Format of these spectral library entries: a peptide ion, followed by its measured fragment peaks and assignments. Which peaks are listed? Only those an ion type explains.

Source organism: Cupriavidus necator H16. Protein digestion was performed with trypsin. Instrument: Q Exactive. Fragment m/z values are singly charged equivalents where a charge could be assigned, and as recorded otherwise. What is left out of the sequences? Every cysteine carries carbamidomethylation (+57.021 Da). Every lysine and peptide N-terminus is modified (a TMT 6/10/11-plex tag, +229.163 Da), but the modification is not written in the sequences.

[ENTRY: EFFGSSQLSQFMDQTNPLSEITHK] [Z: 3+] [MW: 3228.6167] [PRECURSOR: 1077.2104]
> 1153.684=100% (y8)
> 376.278=71% (y1)
> 1012.497=67% (b7)
> 1125.584=60% (b8)
> 943.545=55% (y6)
> 513.337=55% (y2)
> 614.385=53% (y3)
> 230.172=53% (intact tag)
> 797.406=44% (b5)
> 1487.735=34% (b11)
> 884.437=26% (b6)
> 120.082=24% (immonium F)
> 653.354=24% (b3)
> 216.099=24% (SQ internal)
> 727.470=22% (y4)
> 359.216=20% (b1)
> 856.512=20% (y5)
> 710.375=19% (b4)
> 506.284=19% (b2)
> 1340.667=18% (b10)
> 1267.723=17% (y9)
> 984.497=15% (a7)
> 1212.619=15% (b9)
> 183.150=14% (PL-CO internal)
> 1135.672=14% (y8-H2O)
> 994.485=13% (b7-H2O)
> 110.073=13% (immonium H)
> 1056.623=13% (y7)
> 101.072=10% (immonium Q)
> 363.168=9% (SQF internal)
> 211.146=9% (PL internal)
> 244.095=9% (DQ internal)
> 427.221=9% (PLSE internal)
> 866.427=8% (b6-H2O)
> 325.189=8% (NPL internal)
> 779.392=8% (b5-H2O)
> 1194.597=7% (b9-H2O)
> 212.104=7% (NP internal)
> 1368.762=7% (y10)
> 198.089=6% (SQ-H2O internal)
Reliability: high, 99%

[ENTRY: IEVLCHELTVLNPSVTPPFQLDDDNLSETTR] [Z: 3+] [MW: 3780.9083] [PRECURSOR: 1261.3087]
> 1306.707=100% (b9-H2O)
> 1110.586=79% (b7)
> 1747.816=53% (y15)
> 1223.670=39% (b8)
> 1324.717=30% (b9)
> 1405.775=27% (b10-H2O)
> 981.543=23% (b6)
> 844.482=21% (b5)
> 110.072=17% (immonium H)
> 820.418=15% (y7)
> 1650.911=14% (b12)
> 684.451=14% (b4)
> 1423.785=12% (b10)
> 1082.592=11% (a7)
> 1536.868=11% (b11)
> 230.172=11% (intact tag)
> 935.444=9% (y8)
> 1050.472=9% (y9)
> 571.368=8% (b3)
> 953.547=8% (a6)
> 175.120=7% (y1)
> 472.299=6% (b2)
> 1165.499=6% (y10)
> 1195.676=6% (a8)
> 1395.795=5% (a10)
> 1278.581=4% (y11)
> 120.082=4% (immonium F)
> 470.243=4% (PPFQ internal)
> 343.256=3% (b1)
> 185.093=3% (PS internal)
> 377.217=3% (y3)
> 373.189=3% (VLC internal)
> 593.291=3% (y5)
> 816.486=3% (a5)
> 133.044=3% (immonium C(cam))
> 167.083=3% (PS-H2O internal)
> 1553.715=3% (y13)
> 1296.722=2% (a9)
> 1633.878=2% (b12-NH3)
> 1650.764=2% (y14)
Reliability: high, 99%

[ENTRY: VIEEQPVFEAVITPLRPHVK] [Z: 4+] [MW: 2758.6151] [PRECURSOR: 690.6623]
> 828.469=100% (b5)
> 1736.049=53% (y13)
> 120.082=43% (immonium F)
> 700.411=41% (b4)
> 1459.936=40% (y11)
> 1176.747=37% (y8)
> 1388.899=36% (y10)
> 1075.699=36% (y7)
> 376.278=36% (y1)
> 169.135=32% (PV-CO internal)
> 1588.978=32% (y12)
> 230.172=31% (intact tag)
> 571.368=29% (b3)
> 442.325=20% (b2)
> 1024.593=19% (b7)
> 277.120=16% (FE internal)
> 143.119=15% (AV-CO internal)
> 197.130=13% (PV internal)
> 329.241=12% (b1)
> 925.523=12% (b6)
> 102.056=11% (immonium E)
> 800.477=10% (a5)
> 101.072=9% (immonium Q)
> 110.072=8% (immonium H)
> 475.347=7% (y2)
> 473.241=6% (PVFE internal)
> 249.125=6% (FE-CO internal)
> 1058.671=5% (y7-NH3)
> 810.459=5% (b5-H2O)
> 344.197=5% (PVF internal)
> 301.246=5% (a1)
> 201.088=5% (EA internal)
> 1835.110=5% (y14)
> 171.114=4% (AV internal)
> 215.141=4% (IT internal)
> 258.111=4% (EQ internal)
> 240.099=4% (EQ-H2O internal)
> 1289.821=4% (y9)
> 183.150=4% (PL-CO internal)
> 211.145=3% (PL internal)
Reliability: high, 99%